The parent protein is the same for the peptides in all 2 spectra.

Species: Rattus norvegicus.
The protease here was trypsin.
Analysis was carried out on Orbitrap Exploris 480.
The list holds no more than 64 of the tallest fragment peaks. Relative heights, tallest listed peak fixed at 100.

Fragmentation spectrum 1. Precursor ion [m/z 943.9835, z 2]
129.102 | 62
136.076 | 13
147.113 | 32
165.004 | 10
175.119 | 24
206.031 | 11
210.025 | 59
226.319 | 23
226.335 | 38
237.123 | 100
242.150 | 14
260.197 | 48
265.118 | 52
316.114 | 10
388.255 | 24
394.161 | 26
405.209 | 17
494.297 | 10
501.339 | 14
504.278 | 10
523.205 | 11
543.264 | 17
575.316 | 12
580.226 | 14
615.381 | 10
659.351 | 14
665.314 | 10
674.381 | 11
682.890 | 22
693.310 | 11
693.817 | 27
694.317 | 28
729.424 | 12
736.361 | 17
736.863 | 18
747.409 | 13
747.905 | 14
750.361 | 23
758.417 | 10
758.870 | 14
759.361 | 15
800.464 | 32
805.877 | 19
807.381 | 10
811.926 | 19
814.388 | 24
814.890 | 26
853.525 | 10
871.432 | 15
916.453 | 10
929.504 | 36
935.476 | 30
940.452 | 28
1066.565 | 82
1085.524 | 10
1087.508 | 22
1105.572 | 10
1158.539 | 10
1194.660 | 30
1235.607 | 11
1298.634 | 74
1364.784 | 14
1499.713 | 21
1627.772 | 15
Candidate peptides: {"TYEEGLKHEANNLQLK": "near certain"}
Ion assignments: 147.113 y1, 260.197 y2, 388.255 y3, 501.339 y4, 615.381 y5, 729.424 y6, 800.464 y7, 929.504 y8, 1066.565 y9, 1194.660 y10, 682.890 y12++, 747.409 y13++, 811.926 y14++, 265.118 b2, 394.161 b3, 523.205 b4, 580.226 b5, 693.310 b6, 1087.508 b9, 1158.539 b10, 693.817 b12++, 1499.713 b13, 750.361 b13++, 1627.772 b14, 814.388 b14++, 129.102 y1-H2O, 940.452 b8-H2O, 805.877 b14-NH3++, 237.123 a2, 665.314 a6, 935.476 parent-NH3++, 242.150 int. LQ, 316.114 int. EEG, 136.076 immonium Y, 694.317 b12++ 13C, 747.905 y13++ 13C, 814.890 b14++ 13C

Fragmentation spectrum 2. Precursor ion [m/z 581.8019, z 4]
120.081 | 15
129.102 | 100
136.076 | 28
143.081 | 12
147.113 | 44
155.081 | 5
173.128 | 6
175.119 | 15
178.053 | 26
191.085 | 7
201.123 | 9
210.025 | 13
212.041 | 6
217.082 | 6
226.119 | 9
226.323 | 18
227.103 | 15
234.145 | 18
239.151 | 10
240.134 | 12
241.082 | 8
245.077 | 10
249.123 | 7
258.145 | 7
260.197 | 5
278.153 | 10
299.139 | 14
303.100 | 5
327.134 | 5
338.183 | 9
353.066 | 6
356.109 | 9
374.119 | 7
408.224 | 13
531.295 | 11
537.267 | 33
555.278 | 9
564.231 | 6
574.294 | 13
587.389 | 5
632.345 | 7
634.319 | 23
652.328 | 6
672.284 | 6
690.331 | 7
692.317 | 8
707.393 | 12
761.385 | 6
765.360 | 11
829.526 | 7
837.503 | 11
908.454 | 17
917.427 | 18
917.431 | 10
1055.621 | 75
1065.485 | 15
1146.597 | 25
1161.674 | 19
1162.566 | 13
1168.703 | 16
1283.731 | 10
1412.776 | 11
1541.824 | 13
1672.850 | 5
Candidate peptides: {"EAKPEPMEEDLPENKKQALK": "near certain"}
Ion assignments: 147.113 y1, 260.197 y2, 587.389 y5, 829.526 y7, 1055.621 y9, 1168.703 y10, 1283.731 y11, 1412.776 y12, 1541.824 y13, 1672.850 y14, 555.278 b5, 652.328 b6, 129.102 y1-H2O, 408.224 b4-H2O, 537.267 b5-H2O, 634.319 b6-H2O, 765.360 b7-H2O, 356.109 int. EED-H2O, 374.119 int. EED

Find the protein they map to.
Stress-induced-phosphoprotein 1 (Stip1, O35814).

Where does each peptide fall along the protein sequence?
TYEEGLKHEANNLQLK (94-109), EAKPEPMEEDLPENKKQALK (208-227).

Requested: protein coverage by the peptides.
Covered: 36 of 543 residues = 7%.